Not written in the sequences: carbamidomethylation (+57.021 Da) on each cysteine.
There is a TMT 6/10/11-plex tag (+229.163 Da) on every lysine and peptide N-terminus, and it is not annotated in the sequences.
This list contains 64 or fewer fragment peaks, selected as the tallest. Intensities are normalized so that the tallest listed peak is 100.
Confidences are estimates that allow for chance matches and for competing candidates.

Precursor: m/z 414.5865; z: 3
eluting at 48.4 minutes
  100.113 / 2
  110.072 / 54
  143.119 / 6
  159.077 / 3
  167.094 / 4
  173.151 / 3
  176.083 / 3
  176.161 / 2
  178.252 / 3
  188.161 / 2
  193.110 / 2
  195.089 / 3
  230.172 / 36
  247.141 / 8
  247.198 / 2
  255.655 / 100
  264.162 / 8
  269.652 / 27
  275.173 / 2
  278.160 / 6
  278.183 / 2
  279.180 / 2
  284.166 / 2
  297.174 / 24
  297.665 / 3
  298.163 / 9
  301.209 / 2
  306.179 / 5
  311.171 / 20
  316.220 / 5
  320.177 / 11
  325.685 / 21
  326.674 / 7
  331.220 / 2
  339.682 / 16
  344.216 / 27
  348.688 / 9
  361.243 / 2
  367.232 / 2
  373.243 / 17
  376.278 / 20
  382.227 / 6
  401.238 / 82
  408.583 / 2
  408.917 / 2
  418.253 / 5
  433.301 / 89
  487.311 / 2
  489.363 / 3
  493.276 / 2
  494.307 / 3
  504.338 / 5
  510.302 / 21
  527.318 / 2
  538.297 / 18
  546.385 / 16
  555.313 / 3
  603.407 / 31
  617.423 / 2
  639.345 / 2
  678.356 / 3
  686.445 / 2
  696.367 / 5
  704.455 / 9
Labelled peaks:
376.278: y1
433.301: y2
546.385: y3
603.407: y4
704.455: y5
344.216: b1
401.238: b2
538.297: b3
269.652: b3++
639.345: b4
320.177: b4++
696.367: b5
348.688: b5++
686.445: y5-H2O
311.171: b4-H2O++
678.356: b5-H2O
339.682: b5-H2O++
316.220: a1
373.243: a2
510.302: a3
408.583: parent-H2O+++
159.077: TG internal
167.094: GH-CO internal
195.089: GH internal
110.072: immonium H
230.172: cleaved tag
408.917: parent-H2O+++ 13C
What it could be:
  NGHTGIGK: very high
Chemical formula: C48[13C]8H94N14[15N]2O15
Calculated mass: 1240.7294 Da
Share of listed intensity explained: 67%
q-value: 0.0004
Protein: Endoribonuclease YoeB (Dhaf_2605, B8FVC3)
Protein positions: 37-44
Observed mass: 1240.738 Da
Order taken from the database: none

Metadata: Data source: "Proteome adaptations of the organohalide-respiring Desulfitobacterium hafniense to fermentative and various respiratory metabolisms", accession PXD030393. Organism(s): Desulfitobacterium hafniense DCB-2. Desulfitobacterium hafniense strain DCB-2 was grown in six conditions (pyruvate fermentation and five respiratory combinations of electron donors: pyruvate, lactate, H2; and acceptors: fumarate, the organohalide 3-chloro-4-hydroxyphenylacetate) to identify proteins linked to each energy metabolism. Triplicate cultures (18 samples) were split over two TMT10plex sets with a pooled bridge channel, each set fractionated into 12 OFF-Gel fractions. Experimental condition: strain: DCB-2; material: cells; extract: OFF-Gel peptide fraction; fraction: 12. Digestion: trypsin. MS/MS on Orbitrap Fusion Lumos, fragmentation by HCD.